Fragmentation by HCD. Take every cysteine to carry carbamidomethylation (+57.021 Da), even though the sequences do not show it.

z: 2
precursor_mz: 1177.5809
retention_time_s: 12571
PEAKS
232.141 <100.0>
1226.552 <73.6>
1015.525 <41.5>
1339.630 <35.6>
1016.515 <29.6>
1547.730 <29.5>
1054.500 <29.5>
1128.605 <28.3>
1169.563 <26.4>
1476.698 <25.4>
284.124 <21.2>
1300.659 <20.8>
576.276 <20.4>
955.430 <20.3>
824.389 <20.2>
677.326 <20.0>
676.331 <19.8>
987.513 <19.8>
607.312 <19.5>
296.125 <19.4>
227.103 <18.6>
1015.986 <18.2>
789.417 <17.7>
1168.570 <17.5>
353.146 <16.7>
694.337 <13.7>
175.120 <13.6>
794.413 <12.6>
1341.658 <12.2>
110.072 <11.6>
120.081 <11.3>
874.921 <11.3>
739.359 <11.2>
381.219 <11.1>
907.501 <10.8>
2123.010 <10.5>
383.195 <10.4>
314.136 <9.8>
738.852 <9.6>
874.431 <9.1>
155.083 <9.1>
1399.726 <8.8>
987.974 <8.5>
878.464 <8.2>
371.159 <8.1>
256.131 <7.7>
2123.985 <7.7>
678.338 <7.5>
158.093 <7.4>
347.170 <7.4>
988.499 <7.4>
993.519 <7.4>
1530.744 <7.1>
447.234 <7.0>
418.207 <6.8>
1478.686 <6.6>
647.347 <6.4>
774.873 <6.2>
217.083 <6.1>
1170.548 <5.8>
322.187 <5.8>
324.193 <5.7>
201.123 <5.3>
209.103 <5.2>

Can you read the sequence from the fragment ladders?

Precursor at m/z 1177.5809 and 2+, hence neutral mass 2353.147 Da.

The y series goes from the C-terminus, and its starting value is water plus a proton (19.018):
y1 175.120: +156.102 = R
y2 232.141: +57.021 = G
y3 347.170: +115.029 = D
y4 418.207: +71.037 = A
y6 576.276: +158.069 = a gap that may be A + S, or G + T (this step gives no order)
y7 677.326: +101.050 = T
y8 824.389: +147.063 = F
y9 955.430: +131.041 = M
y10 1054.500: +99.070 = V
y12 1226.552: +172.052 = a gap that may be D + G (this step gives no order)
y13 1339.630: +113.078 = L/I
y14 1476.698: +137.068 = H
y15 1547.730: +71.032 = A
Gap from the last y ion to MH+: 806.42 = an unread stretch

The b-ion series, read from the N-terminus, with a start of 1.007 (one proton):
b? 324.193: +323.186 = an unread stretch
b? 381.219: +57.026 = G
b? 607.312: +226.093 = a gap that may be E + P (this step gives no order)
b? 694.337: +87.025 = S
b? 878.464: +184.127 = a gap that may be A + L/I (this step gives no order)
b? 1015.525: +137.061 = H
b? 1128.605: +113.080 = L/I
b? 1300.659: +172.054 = a gap that may be D + G (this step gives no order)
b? 1399.726: +99.067 = V
b? 2123.010: +723.284 = an unread stretch
Remainder from the last b ion to MH+ minus water: 213.13 = a gap that may be G + R (this step gives no order)

Given the precursor mass, the b ion at 694.337 and the y ion at 1547.730 break bonds that are 113.09 apart: L/I

So far the sequence reads {323.186}G{226.093}SLAHL{172.054}VMFT{158.069}ADGR, with masses in place of the unread parts. L = Leu or Ile.

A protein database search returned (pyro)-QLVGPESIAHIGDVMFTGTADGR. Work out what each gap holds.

(pyro)-QLV accounts for the 323.186 gap (calc. 323.185).
PE accounts for the 226.093 gap (calc. 226.095).
GD accounts for the 172.054 gap (calc. 172.048).
GT accounts for the 158.069 gap (calc. 158.069).
Whole peptide: calculated 2353.137 Da, measured 2353.147.

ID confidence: 99%
Fragment ions:
ion	m/z
Imm-H	110.072
Imm-F	120.081
internal GP	155.083
y1-NH3	158.093
y1	175.120
internal SI	201.123
internal AH	209.103
internal ES	217.083
internal PE	227.103
y2	232.141
internal GPE	284.124
internal PES-H2O	296.125
internal PES	314.136
internal IAH	322.187
b3	324.193
y3	347.170
internal GPES	371.159
b4	381.219
internal VGPE	383.195
y4	418.207
y6	576.276
b6	607.312
b7-H2O	676.331
y7	677.326
b7	694.337
y14++	738.852
y14++ isotope	739.359
b8-H2O	789.417
y8	824.389
y17++	874.431
b9	878.464
y9	955.430
b10	1015.525
y20++	1015.986
y10	1054.500
b11	1128.605
precursor-H2O++	1168.570
y12	1226.552
b13	1300.659
y13	1339.630
b14	1399.726
y14	1476.698
y15	1547.730
b21	2123.010